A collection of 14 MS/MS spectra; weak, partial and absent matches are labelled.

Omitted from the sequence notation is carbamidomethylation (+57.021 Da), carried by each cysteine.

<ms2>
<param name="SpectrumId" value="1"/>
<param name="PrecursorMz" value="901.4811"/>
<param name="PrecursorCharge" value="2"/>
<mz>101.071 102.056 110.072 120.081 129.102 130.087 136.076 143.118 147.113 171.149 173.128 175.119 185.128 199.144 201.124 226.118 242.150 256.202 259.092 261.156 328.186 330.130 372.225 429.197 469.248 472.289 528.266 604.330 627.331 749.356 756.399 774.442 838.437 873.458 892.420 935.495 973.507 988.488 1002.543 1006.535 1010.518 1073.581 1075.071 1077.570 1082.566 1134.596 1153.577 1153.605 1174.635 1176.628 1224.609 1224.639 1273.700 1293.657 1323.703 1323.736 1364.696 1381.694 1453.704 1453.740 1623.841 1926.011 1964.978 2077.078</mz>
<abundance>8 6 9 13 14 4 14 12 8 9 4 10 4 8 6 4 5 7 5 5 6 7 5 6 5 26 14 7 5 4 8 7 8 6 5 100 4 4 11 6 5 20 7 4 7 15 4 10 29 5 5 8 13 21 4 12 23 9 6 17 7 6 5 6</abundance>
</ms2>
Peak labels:
102.056,immonium E
129.102,y1-H2O
130.087,y1-NH3
147.113,y1
171.149,a2
199.144,b2
261.156,y2
328.186,b3
330.130,int EEA
429.197,int VEEA
528.266,b5
604.330,y5
627.331,b6
774.442,y7
1002.543,y9
1073.581,y10
1174.635,y11
1273.700,y12
Peptide call: VVEEAVTADLGITEINK isolated at M+1 (firm, 99%)
Calculated monoisotopic mass: 1799.9517 Da | Observed mass: 1800.948 Da (M+1 peak)

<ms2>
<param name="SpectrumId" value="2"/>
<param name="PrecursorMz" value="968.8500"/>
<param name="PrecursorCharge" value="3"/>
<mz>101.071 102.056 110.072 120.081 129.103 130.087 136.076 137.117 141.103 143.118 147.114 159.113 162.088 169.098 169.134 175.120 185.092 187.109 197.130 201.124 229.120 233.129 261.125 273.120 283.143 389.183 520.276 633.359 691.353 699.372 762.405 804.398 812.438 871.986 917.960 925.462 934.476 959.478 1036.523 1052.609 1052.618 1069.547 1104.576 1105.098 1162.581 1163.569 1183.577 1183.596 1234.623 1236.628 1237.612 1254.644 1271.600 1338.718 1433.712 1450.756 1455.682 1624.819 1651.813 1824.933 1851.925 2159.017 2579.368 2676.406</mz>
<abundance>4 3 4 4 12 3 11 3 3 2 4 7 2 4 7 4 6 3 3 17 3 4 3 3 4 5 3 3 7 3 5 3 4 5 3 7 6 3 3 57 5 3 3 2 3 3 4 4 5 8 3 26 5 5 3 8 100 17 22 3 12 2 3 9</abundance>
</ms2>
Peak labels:
102.056,immonium E
137.117,y1-H2O
201.124,a2
229.120,b2
273.120,int ANS
633.359,y12^2
691.353,int PK[Label:13C(6)15N(2)]EDNV
871.986,y16^2
917.960,b17-H2O^2
1036.523,y19^2
1052.609,y10
1104.576,y20^2
1162.581,b11
1254.644,y23^2
1338.718,y25^2
2579.368,y24
2676.406,y25
Peptide call: DLPANSVK[Label:13C(6)15N(2)]EEAPK[Label:13C(6)15N(2)]EDNVPLETVASSLK[Label:13C(6)15N(2)] (fair, 70%)
Observed mass: 2903.528 Da

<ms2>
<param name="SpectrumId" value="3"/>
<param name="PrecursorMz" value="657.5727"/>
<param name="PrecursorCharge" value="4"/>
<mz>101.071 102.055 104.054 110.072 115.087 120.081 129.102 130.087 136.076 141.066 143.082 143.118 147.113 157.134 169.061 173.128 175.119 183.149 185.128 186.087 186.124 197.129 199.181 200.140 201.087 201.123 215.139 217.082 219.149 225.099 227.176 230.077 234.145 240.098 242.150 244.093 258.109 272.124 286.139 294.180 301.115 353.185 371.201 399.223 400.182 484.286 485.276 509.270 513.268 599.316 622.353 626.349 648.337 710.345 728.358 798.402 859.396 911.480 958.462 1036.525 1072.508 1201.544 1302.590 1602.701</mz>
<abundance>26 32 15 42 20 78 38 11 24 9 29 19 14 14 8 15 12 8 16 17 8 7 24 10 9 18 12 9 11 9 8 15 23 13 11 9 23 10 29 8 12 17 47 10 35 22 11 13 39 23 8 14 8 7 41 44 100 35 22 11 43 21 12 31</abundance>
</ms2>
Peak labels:
101.071,immonium Q
102.055,immonium E
104.054,immonium M
110.072,immonium H
115.087,a2
129.102,y1-H2O
130.087,y1-NH3
143.082,b2
147.113,y1
157.134,int IA-CO
185.128,int IA
186.087,int AN
199.181,int IL-CO
201.087,int AE
217.082,int DT
225.099,int HS
227.176,int IL
230.077,int ND
234.145,y2
240.098,int EQ-H2O
242.150,int QI
244.093,int EN
258.109,int EQ
272.124,b3
286.139,int LGD
301.115,int AND
371.201,y3
399.223,int ILGD
400.182,b4
484.286,y4
513.268,b5
599.316,y5
626.349,b6
710.345,y6-H2O
728.358,y6
798.402,b8
859.396,y7
911.480,b9
958.462,y8
1072.508,y9
1201.544,y10
1302.590,y11
1602.701,y14
Peptide call: AAEQILGDLIANDTENVMEDIHSK isolated at M+1 (firm, 99%)
Calculated monoisotopic mass: 2625.2592 Da | Observed mass: 2626.262 Da (M+1 peak)

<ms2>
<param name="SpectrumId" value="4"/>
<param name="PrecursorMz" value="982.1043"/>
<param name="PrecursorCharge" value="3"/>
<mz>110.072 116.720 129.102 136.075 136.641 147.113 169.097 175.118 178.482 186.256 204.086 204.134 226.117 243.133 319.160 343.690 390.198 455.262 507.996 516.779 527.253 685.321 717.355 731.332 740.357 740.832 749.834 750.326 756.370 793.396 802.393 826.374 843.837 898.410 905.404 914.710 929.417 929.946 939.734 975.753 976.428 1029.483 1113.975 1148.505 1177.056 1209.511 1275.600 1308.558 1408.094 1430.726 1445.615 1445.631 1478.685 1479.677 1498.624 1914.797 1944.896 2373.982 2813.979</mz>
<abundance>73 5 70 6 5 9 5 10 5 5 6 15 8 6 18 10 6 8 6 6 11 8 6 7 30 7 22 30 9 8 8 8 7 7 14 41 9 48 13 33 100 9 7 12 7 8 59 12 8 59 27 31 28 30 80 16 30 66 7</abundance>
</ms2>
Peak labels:
110.072,immonium H
129.102,y1-H2O
147.113,y1
169.097,b2-NH3
204.134,y2
226.117,b3-NH3
319.160,y3
390.198,y4
527.253,y5
685.321,y7
717.355,b7
740.832,y14-H2O^2
749.834,y14^2
756.370,y8
975.753,prec-H2O^3
1029.483,y10
1113.975,y20^2
1308.558,b12
1408.094,y26^2
1445.631,b13
1914.797,b17
2373.982,y21
Peptide call: KGGNNVFTCVACHPQEDCIATGHADGK isolated at M+1 (firm, 99%)
Calculated monoisotopic mass: 2942.2858 Da | Observed mass: 2943.291 Da (M+1 peak)

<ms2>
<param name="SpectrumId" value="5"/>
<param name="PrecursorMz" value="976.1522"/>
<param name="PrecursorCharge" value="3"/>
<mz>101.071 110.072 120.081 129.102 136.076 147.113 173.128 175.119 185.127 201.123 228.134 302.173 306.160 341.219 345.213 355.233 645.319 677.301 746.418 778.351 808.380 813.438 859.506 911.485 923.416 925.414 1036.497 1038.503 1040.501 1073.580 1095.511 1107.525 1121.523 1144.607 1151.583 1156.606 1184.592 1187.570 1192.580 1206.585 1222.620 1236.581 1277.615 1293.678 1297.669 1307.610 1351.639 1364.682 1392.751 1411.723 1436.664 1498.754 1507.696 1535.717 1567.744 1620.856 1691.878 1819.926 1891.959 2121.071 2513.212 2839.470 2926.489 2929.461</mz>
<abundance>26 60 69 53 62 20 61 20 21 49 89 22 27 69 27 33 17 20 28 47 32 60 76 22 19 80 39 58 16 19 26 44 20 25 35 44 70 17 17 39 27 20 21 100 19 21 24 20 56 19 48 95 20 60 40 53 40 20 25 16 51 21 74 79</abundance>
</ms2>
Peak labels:
101.071,immonium Q
120.081,immonium F
136.076,immonium Y
175.119,y1
306.160,y2
645.319,b11^2
677.301,y6
778.351,y7
813.438,b7
925.414,y8
1038.503,y9
1151.583,y10
1156.606,b10-H2O
1222.620,y11
Peptide call: IVEKEDVPYTDDGLEAIIFTAQGDMR isolated at M+1 (good, 90%)
Calculated monoisotopic mass: 2924.4114 Da | Observed mass: 2925.435 Da (M+1 peak)

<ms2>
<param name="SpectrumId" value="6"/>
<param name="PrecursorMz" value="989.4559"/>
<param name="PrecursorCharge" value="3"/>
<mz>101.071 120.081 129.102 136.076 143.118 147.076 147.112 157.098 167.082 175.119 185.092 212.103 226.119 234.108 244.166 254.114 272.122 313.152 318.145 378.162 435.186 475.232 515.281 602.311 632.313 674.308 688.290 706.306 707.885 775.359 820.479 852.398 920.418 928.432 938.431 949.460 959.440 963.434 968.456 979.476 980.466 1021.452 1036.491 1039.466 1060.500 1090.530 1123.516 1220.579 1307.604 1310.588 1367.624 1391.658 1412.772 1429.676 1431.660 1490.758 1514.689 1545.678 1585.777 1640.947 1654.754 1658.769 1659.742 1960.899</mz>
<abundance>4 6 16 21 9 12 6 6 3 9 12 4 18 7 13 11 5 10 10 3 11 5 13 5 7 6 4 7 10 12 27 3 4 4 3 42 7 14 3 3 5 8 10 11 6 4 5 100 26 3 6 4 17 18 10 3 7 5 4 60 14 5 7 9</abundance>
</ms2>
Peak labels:
101.071,immonium Q
129.102,y1-H2O
136.076,immonium Y
147.112,y1
157.098,y3-H2O^2
167.082,int SP-H2O
185.092,int SP
226.119,int PQ
244.166,y2
254.114,int PSS-H2O
272.122,int PSS
313.152,int PQS
435.186,int SPSY
475.232,y9^2
515.281,y5
602.311,y6
674.308,b6
775.359,b7
852.398,y8
920.418,b8-H2O
938.431,b8
949.460,y9
963.434,y19^2
1021.452,b9-H2O
1036.491,y10
1039.466,b9
1123.516,y11
1220.579,y12
1307.604,y13
1310.588,b12
1654.754,y16
Peptide call: YTPQSPTYTPSSPSYSPSSPSYSPSSPK isolated at M+2 (firm, 99%)
Calculated monoisotopic mass: 2963.3349 Da | Observed mass: 2965.346 Da (M+2 peak)

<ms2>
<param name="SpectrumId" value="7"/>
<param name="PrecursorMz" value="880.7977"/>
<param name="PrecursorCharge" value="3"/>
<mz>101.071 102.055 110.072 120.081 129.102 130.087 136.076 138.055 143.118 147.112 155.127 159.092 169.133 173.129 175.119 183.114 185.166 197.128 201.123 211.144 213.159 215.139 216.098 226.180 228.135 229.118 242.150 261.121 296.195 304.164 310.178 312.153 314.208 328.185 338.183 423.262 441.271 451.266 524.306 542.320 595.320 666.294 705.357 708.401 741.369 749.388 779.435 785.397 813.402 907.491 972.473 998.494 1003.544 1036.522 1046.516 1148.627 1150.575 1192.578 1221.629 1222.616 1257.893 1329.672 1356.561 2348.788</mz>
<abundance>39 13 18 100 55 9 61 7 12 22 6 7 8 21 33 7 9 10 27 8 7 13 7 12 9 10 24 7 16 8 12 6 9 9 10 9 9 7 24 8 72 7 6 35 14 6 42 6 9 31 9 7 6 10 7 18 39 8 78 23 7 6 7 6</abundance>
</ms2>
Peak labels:
101.071,immonium Q
102.055,immonium E
136.076,immonium Y
173.129,a2
175.119,y1
183.114,b2-H2O
185.166,int LV-CO
201.123,b2
213.159,int LV
229.118,int LD
242.150,int ALG
261.121,int PY
296.195,b3-H2O
314.208,b3
328.185,int DLV
338.183,y2
441.271,int LDLV
451.266,y3
524.306,b5-H2O
542.320,b5
595.320,y5
708.401,y6
741.369,y13^2
779.435,y7
907.491,y8
1036.522,y9
1150.575,y10
1221.629,y11
Peptide call: LSILDLVVAM[Oxidation]SPYANEQALGSLYR isolated at M+1 (firm, 99%)
Calculated monoisotopic mass: 2638.3676 Da | Observed mass: 2639.371 Da (M+1 peak)

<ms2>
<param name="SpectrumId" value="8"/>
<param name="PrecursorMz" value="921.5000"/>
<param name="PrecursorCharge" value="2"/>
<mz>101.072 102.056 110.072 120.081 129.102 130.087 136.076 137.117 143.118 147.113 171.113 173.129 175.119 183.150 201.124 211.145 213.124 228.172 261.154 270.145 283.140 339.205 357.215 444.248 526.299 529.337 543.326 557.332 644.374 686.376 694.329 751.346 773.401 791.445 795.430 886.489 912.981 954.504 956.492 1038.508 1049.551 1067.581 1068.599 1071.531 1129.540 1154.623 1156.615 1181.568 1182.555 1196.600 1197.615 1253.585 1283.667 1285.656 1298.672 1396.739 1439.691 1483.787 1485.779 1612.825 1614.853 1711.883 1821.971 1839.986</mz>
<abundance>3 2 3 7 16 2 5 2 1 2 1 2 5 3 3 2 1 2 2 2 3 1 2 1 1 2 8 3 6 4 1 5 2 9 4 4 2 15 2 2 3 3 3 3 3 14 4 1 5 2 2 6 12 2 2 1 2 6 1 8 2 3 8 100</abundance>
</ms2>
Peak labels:
102.056,immonium E
120.081,immonium F
136.076,immonium Y
175.119,y1
211.145,b2-NH3
228.172,b2
339.205,b3-H2O
357.215,b3
444.248,b4
526.299,y5-NH3
529.337,a5
543.326,y5
557.332,b5
644.374,y6
686.376,b6
773.401,b7
791.445,y7
886.489,b8
954.504,y8
1049.551,b9
1067.581,y9
1154.623,y10
1283.667,y11
1396.739,y12
1483.787,y13
1612.825,y14
1711.883,y15
1839.986,prec
Peptide call: KVESLESLYFTPIASR isolated at M+2 (firm, 99%)
Calculated monoisotopic mass: 1838.9778 Da | Observed mass: 1840.985 Da (M+2 peak)

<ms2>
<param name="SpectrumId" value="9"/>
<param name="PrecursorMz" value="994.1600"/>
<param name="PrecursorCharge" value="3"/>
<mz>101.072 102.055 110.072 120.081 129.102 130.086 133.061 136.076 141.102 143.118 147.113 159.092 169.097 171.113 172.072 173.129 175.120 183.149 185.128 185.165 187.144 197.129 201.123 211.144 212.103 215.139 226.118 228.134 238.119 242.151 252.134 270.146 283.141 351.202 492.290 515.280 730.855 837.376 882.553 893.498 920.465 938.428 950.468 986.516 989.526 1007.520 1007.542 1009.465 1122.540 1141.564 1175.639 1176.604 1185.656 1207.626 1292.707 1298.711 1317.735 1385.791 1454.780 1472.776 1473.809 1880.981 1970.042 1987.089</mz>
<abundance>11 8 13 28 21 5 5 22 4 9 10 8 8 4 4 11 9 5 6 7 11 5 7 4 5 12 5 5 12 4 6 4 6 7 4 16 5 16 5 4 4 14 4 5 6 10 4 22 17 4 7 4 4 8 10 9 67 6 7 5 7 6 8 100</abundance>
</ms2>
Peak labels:
110.072,immonium H
120.081,immonium F
129.102,y1-H2O
130.086,y1-NH3
143.118,a2
147.113,y1
171.113,b2
492.290,b5
837.376,y8
920.465,b18-H2O^2
938.428,y9
989.526,b10-H2O
1007.542,b10
1009.465,y10
1122.540,y11
Peptide call: AVHIAPVATM[Oxidation]VFDSTSTLLATGGCDSTIK isolated at M+1 (good, 90%)
Calculated monoisotopic mass: 2978.4729 Da | Observed mass: 2979.458 Da (M+1 peak)

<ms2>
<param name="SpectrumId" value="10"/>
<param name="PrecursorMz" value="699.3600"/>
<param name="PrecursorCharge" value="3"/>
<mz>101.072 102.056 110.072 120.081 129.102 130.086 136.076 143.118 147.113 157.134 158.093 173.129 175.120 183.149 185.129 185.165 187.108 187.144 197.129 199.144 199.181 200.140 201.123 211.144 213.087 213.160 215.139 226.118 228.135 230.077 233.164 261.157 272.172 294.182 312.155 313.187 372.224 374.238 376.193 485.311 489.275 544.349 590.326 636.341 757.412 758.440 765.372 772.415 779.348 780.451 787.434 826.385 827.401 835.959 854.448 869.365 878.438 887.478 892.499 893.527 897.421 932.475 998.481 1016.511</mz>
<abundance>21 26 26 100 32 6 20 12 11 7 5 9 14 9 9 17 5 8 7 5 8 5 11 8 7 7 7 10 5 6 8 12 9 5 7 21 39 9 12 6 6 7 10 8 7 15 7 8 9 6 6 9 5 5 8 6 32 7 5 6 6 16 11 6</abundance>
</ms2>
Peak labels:
102.056,immonium E
120.081,immonium F
129.102,y1-H2O
130.086,y1-NH3
147.113,y1
183.149,a2
211.144,b2
261.157,y2
374.238,y3
544.349,y5
758.440,y7
887.478,y8
932.475,b9
1016.511,y9
Peptide call: LPSSVFATEFEEDVGLLNK isolated at M+1 (firm, 99%)
Calculated monoisotopic mass: 2094.0521 Da | Observed mass: 2095.058 Da (M+1 peak)

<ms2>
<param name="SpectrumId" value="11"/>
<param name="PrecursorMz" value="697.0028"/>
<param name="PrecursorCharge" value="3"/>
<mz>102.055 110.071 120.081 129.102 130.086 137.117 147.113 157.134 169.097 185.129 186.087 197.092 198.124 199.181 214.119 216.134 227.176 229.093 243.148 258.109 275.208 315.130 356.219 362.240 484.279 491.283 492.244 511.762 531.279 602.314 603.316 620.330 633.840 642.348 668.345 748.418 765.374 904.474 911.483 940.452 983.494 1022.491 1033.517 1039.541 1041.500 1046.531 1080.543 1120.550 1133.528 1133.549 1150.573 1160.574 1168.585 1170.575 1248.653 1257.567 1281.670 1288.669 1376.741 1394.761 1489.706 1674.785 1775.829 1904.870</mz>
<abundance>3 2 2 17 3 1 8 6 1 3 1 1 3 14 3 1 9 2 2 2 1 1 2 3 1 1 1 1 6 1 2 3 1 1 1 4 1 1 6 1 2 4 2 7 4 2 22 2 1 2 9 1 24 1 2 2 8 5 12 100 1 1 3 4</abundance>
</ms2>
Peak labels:
102.055,immonium E
110.071,immonium H
137.117,y1-H2O
157.134,a2
185.129,b2
1133.528,y9
1489.706,y12
1674.785,y14
1775.829,y15
1904.870,y16
Peptide call: ALETNAVQEHNDETTDR[Label:13C(6)15N(4)]K[Label:13C(6)15N(2)] (tentative, 40%)
Observed mass: 2087.987 Da

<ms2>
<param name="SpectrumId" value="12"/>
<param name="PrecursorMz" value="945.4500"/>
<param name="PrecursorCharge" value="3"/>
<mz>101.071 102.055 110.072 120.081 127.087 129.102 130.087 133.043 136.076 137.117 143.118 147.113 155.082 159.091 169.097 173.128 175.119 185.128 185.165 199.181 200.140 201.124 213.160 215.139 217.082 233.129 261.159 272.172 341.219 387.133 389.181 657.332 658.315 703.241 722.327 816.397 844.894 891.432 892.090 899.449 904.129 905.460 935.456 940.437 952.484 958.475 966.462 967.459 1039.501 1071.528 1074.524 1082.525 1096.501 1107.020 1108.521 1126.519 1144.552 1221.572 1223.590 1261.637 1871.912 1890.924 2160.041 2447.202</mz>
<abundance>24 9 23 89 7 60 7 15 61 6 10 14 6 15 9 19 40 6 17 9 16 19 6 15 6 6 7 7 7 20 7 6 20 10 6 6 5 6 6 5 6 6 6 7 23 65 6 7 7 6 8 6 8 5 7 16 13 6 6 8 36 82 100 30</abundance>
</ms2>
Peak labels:
102.055,immonium E
120.081,immonium F
133.043,a1
136.076,immonium Y
175.119,y1
387.133,b3
658.315,y10^2
844.894,y14-NH3^2
891.432,y23^3
935.456,y7-NH3
952.484,y7
966.462,y16^2
1071.528,y18-H2O^2
1096.501,b20-H2O^2
1144.552,y19^2
1223.590,y21^2
2160.041,y18
Peptide call: CPEGTKPMLIFAGDTFDLSEEYRR isolated at M+2 (good, 90%)
Calculated monoisotopic mass: 2831.3259 Da | Observed mass: 2833.328 Da (M+2 peak)

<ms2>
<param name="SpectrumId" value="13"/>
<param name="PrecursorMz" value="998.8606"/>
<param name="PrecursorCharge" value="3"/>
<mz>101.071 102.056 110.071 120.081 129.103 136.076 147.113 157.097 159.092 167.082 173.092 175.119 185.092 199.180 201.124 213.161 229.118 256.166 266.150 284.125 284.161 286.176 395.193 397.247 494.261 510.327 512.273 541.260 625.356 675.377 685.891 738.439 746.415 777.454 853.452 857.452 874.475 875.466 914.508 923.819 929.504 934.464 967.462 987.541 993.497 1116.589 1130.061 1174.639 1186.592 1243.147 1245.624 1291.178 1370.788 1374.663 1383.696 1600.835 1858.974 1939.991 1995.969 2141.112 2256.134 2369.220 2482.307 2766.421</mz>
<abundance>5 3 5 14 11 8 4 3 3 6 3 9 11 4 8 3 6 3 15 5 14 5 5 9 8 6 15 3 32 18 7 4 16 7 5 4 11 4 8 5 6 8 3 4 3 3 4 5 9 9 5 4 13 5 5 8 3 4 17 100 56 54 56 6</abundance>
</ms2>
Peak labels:
101.071,immonium Q
102.056,immonium E
157.097,int PS-CO
167.082,int PS-H2O
175.119,y1
185.092,int PS
201.124,a2
213.161,int VL
229.118,b2
266.150,int PSV-H2O
284.125,int DPA
284.161,int PSV
395.193,b4-H2O
397.247,int PSVL
494.261,b5-H2O
510.327,int PSVLL
512.273,b5
541.260,int PADEK
625.356,b6
675.377,y6
738.439,b7
746.415,y7
857.452,y8-NH3
874.475,y8
929.504,y16^2
1116.589,y10
1245.624,y11
1291.178,y23^2
1600.835,y14
2141.112,y19
2256.134,y20
2369.220,y21
2482.307,y22
Peptide call: IDPSVLLDPADEKLLEEEIQAPTSSKR isolated at M+1 (firm, 99%)
Calculated monoisotopic mass: 2992.5605 Da | Observed mass: 2993.560 Da (M+1 peak)

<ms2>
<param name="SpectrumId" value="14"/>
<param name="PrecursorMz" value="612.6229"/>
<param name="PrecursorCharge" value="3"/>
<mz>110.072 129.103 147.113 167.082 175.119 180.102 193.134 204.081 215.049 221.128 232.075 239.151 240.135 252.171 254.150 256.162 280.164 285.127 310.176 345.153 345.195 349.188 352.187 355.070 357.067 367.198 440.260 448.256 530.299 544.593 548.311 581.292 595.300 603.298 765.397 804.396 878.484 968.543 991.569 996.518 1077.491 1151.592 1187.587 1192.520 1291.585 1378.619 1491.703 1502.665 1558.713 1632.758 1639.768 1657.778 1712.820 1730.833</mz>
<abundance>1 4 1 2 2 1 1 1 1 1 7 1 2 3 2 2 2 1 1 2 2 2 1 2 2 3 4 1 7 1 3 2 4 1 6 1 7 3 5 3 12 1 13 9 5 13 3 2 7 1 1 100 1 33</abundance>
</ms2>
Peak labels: none
Peptide call: not identified
Observed mass: 1834.847 Da

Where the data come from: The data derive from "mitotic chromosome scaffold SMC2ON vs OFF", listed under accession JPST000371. The sample was sourced from Gallus gallus. Mitotic chromosome scaffolds isolated from SILAC-labelled cells with SMC2 on or off, mixed, digested and analysed by LC-MS/MS with HCD on an LTQ Orbitrap Velos. Proteolytic enzyme: trypsin. Recorded on LTQ Orbitrap Velos.